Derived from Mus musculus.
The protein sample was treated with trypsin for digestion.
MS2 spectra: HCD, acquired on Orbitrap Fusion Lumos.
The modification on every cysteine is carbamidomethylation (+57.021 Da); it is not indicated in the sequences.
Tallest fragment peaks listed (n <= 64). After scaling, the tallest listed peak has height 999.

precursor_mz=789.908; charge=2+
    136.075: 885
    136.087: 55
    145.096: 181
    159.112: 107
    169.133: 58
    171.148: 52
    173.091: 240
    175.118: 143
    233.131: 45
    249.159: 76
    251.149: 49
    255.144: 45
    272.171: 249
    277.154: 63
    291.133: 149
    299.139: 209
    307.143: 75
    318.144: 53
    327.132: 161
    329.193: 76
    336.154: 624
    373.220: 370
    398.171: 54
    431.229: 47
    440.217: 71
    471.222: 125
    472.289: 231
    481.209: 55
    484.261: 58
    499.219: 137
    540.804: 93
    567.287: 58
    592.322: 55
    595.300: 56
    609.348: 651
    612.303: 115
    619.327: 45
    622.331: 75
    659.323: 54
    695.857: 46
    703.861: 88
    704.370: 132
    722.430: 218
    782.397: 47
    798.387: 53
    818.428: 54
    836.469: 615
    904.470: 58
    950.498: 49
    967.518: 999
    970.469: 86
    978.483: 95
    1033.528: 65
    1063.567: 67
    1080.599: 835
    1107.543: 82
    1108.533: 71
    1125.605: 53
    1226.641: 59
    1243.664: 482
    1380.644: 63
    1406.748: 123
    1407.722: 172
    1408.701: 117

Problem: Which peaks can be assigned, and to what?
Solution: 175.118 (y_1 +R); 272.171 (y_2 +P); 373.220 (y_3 +T); 472.289 (y_4 +V); 609.348 (y_5 +H); 722.430 (y_6 +I); 836.469 (y_7 +N); 967.518 (y_8 +M); 484.261 (y_8^2); 1080.599 (y_9 +L); 540.804 (y_9^2); 1243.664 (y_10 +Y); 622.331 (y_10^2); 703.861 (y_11^2 +Y); 173.091 (b_2 +TA); 336.154 (b_3 +Y); 499.219 (b_4 +Y); 612.303 (b_5 +L); 970.469 (b_8 +MNI); 255.144 (y_2-NH3); 592.322 (y_5-NH3); 950.498 (y_8-NH3); 1063.567 (y_9-NH3); 1226.641 (y_10-NH3); 318.144 (b_3-H2O); 481.209 (b_4-H2O); 145.096 (a_2); 471.222 (a_4); 249.159 (int. YL-CO); 251.149 (int. IH); 277.154 (int. YL); 299.139 (int. YY-CO); 327.132 (int. YY); 398.171 (int. AYY); 440.217 (int. YYL); 136.075 (Y immonium); 704.370 (y_11^2 isotope)

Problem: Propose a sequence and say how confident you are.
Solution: TAYYLMNIHVTPR (99%)